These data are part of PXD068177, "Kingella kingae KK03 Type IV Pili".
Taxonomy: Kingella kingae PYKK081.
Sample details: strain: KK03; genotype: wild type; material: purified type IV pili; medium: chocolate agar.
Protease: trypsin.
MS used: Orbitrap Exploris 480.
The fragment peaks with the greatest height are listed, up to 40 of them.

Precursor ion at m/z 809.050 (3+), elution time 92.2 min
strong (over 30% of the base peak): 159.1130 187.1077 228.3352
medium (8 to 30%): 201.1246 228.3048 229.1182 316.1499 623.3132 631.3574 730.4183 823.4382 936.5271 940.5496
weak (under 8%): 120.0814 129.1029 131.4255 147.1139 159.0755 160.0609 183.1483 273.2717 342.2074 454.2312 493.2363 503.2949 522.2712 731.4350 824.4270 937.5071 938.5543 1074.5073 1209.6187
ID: DLLSSYDFPGDDC(cam)PIVQGSALR
Assignment confidence: 0.90
Modified residues: carbamidomethylation on C13 | Elemental formula: C105H161N27O37S | Theoretical neutral mass: 2424.1267 Da | Matched intensity: 21% | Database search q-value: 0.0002 | Source protein: Elongation factor Tu (tufA_1, A0AAX2J199) | Organism: Kingella kingae
Peak labels: 120.0814 is F immonium, 201.1246 is a2, 229.1182 is b2, 342.2074 is b3, 503.2949 is y5, 631.3574 is y6, 730.4183 is y7, 940.5496 is y9